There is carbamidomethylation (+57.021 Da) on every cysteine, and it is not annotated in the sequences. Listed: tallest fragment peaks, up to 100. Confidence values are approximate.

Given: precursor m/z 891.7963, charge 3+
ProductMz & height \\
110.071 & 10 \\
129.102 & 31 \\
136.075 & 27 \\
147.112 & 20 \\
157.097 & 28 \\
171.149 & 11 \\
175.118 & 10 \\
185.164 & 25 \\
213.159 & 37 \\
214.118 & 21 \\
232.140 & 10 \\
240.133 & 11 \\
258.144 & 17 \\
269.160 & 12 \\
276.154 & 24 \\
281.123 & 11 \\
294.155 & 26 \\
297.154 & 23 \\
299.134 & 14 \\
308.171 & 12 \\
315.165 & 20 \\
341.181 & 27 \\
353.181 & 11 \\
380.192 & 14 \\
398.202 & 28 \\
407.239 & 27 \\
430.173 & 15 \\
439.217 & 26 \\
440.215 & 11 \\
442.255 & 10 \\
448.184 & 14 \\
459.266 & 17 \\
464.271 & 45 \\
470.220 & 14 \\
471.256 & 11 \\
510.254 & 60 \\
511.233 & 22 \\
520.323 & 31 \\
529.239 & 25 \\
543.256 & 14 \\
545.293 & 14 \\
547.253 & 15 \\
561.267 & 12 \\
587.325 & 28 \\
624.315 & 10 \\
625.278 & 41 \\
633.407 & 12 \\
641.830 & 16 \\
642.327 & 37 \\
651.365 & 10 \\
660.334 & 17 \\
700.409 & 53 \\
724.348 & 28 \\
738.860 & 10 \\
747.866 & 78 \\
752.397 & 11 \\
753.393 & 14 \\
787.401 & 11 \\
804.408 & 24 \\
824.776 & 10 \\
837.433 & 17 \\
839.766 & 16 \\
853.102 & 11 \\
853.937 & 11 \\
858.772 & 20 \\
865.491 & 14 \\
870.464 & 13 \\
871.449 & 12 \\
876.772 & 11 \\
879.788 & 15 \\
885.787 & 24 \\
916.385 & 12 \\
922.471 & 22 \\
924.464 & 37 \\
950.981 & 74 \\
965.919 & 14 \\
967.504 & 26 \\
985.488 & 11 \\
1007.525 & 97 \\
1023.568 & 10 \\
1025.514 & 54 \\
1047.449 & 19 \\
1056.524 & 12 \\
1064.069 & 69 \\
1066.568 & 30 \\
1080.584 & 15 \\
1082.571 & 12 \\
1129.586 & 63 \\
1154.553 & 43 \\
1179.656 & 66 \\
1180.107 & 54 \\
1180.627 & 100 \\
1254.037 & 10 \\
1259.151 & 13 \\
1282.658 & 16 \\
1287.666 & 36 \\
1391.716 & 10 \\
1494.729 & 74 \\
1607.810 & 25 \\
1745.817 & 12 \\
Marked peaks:
ion	m/z
y1	147.112
y2	276.154
y3	439.217
y4	510.254
y5	625.278
y6	724.348
y7	837.433
y8	924.464
y9	1025.514
y10	1154.553
y11	1282.658
y11^2	641.830
y13	1494.729
y13^2	747.866
y14	1607.810
y14^2	804.408
y15^2	853.937
y16^2	922.471
y17^2	950.981
y18^2	1007.525
y19^2	1064.069
y20^2	1129.586
y21^2	1180.107
y23^2	1259.151
y23^3	839.766
y24^2	1287.666
y24^3	858.772
b2	157.097
b3	214.118
b4	315.165
b6	547.253
b7	660.334
b10	967.504
b11	1066.568
b12	1179.656
b21^2	1082.571
y2-18	258.144
y13-18^2	738.860
b4-18	297.154
b5-18	398.202
b6-18	529.239
b7-18	642.327
a2	129.102
precursor-18^3	885.787
internal VL-28	185.164
internal VL	213.159
internal GHV	294.155
internal IGH	308.171
internal PDK	341.181
internal IGHV	407.239
internal PDKE	470.220
imm(H)	110.071
imm(Y)	136.075
Proposed peptides:
- VGGTTMIIGHVLPDKETSLVDAYEK	secure, 99%
Mods: none | Elemental formula: C118H193N29O39S | Monoisotopic mass: 2672.3731 Da | Precursor error: -2.3 ppm | Share of listed intensity explained: 68% | Measured neutral mass: 2672.367 Da | Order taken from the database: P13-D14

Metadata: Organism: Homo sapiens. Peptides were fragmented with HCD.